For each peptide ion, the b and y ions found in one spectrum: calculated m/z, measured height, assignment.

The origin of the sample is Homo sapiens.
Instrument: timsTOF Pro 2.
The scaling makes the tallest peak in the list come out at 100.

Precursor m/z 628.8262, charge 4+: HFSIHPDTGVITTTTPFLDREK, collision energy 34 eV
mz = 417.698 | intensity = 100 | annotation = b7^2
mz = 904.489 | intensity = 92 | annotation = y7
mz = 485.251 | intensity = 78 | annotation = b4
mz = 653.333 | intensity = 58 | annotation = b12^2
mz = 243.129 | intensity = 55 | annotation = b4^2
mz = 546.267 | intensity = 51 | annotation = b10^2
mz = 807.436 | intensity = 51 | annotation = y6
mz = 547.283 | intensity = 48 | annotation = y4
mz = 992.458 | intensity = 47 | annotation = b9
mz = 1204.611 | intensity = 47 | annotation = b11
mz = 496.733 | intensity = 39 | annotation = b9^2
mz = 468.222 | intensity = 38 | annotation = b8^2
mz = 654.843 | intensity = 38 | annotation = y11^2
mz = 602.809 | intensity = 32 | annotation = b11^2
mz = 372.167 | intensity = 32 | annotation = b3
mz = 660.367 | intensity = 30 | annotation = y5
mz = 432.257 | intensity = 28 | annotation = y3
mz = 1005.536 | intensity = 28 | annotation = y8
mz = 622.310 | intensity = 25 | annotation = b5
mz = 1091.527 | intensity = 23 | annotation = b10
mz = 285.135 | intensity = 19 | annotation = b2
mz = 452.748 | intensity = 18 | annotation = y7^2
mz = 834.389 | intensity = 9 | annotation = b7
mz = 1308.679 | intensity = 8 | annotation = y11

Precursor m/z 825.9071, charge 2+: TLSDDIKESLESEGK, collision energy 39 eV
mz = 878.410 | intensity = 100 | annotation = y8
mz = 662.336 | intensity = 87 | annotation = y6
mz = 420.209 | intensity = 85 | annotation = y4
mz = 532.225 | intensity = 77 | annotation = b5
mz = 749.368 | intensity = 72 | annotation = y7
mz = 1231.605 | intensity = 72 | annotation = b11
mz = 1436.675 | intensity = 71 | annotation = y13
mz = 1318.637 | intensity = 43 | annotation = b12
mz = 302.171 | intensity = 41 | annotation = b3
mz = 549.251 | intensity = 39 | annotation = y5
mz = 417.198 | intensity = 38 | annotation = b4
mz = 333.177 | intensity = 21 | annotation = y3
mz = 645.309 | intensity = 20 | annotation = b6
mz = 1234.616 | intensity = 18 | annotation = y11
mz = 1006.505 | intensity = 16 | annotation = y9

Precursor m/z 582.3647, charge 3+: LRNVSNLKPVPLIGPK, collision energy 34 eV
mz = 684.379 | intensity = 100 | annotation = b6
mz = 624.408 | intensity = 89 | annotation = y6
mz = 820.529 | intensity = 71 | annotation = y8
mz = 301.187 | intensity = 65 | annotation = y3
mz = 723.476 | intensity = 54 | annotation = y7
mz = 527.355 | intensity = 44 | annotation = y5
mz = 925.558 | intensity = 43 | annotation = b8
mz = 414.271 | intensity = 42 | annotation = y4
mz = 561.343 | intensity = 37 | annotation = b10^2
mz = 570.336 | intensity = 37 | annotation = b5
mz = 384.235 | intensity = 13 | annotation = b3
mz = 797.463 | intensity = 12 | annotation = b7

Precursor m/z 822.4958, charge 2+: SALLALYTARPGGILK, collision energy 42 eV
mz = 740.478 | intensity = 100 | annotation = y7
mz = 456.282 | intensity = 90 | annotation = b5
mz = 912.562 | intensity = 59 | annotation = y9
mz = 385.245 | intensity = 55 | annotation = b4
mz = 260.197 | intensity = 53 | annotation = y2
mz = 811.515 | intensity = 47 | annotation = y8
mz = 584.377 | intensity = 45 | annotation = y6
mz = 1075.626 | intensity = 45 | annotation = y10
mz = 1259.747 | intensity = 25 | annotation = y12
mz = 1188.710 | intensity = 24 | annotation = y11